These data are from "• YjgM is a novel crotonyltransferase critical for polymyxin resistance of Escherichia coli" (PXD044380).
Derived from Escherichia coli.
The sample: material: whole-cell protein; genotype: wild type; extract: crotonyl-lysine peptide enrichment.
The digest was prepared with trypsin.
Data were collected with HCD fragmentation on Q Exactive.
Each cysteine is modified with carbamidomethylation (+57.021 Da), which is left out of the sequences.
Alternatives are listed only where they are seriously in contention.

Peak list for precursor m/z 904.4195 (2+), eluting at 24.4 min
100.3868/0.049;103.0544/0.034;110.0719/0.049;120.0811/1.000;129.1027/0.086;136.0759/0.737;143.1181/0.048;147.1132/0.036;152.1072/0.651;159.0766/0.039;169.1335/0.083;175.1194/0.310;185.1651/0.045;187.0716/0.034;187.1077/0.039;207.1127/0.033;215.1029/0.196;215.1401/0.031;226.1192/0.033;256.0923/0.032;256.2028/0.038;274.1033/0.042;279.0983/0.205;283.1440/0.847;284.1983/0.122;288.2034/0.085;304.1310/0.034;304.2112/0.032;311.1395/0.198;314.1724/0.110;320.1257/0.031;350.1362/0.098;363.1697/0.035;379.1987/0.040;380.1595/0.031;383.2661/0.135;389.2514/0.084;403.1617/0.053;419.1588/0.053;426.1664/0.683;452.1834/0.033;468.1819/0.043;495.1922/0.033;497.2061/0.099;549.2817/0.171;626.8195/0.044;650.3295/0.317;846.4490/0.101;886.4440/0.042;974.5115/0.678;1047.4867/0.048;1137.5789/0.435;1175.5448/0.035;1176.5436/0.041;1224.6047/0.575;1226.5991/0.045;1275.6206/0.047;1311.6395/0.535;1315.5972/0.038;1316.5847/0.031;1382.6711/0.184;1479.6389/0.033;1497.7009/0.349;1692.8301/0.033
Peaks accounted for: 175.1194 (y1 +R) | 288.2034 (y2 +L) | 389.2514 (y3 +T) | 549.2817 (y4 +C) | 650.3295 (y5 +T) | 846.4490 (y6 +K[Crotonyl]) | 974.5115 (y8 +AG) | 1137.5789 (y9 +Y) | 1224.6047 (y10 +S) | 1311.6395 (y11 +S) | 1382.6711 (y12 +A) | 1497.7009 (y13 +D) | 311.1395 (b2 +FY) | 426.1664 (b3 +D) | 497.2061 (b4 +A) | 886.4440 (y7-NH3) | 283.1440 (a2) | 159.0766 (AS internal) | 187.0716 (DA internal) | 215.1401 (TL internal) | 256.0923 (DAS-H2O internal) | 274.1033 (DAS internal) | 279.0983 (YD internal) | 350.1362 (YDA internal) | 120.0811 (immonium F) | 136.0759 (immonium Y)
Proposed peptide: FYDASSYAGK[Crotonyl]TCTLR [99%]
PTMs: crotonylation on K10
Cleavages seen: 12 of 14
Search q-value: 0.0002
From protein: Tol-Pal system protein TolA (tolA, P19934)
Neutral mass: 1806.824 Da
Residues whose order the peaks leave open: F1-Y2, A8-G9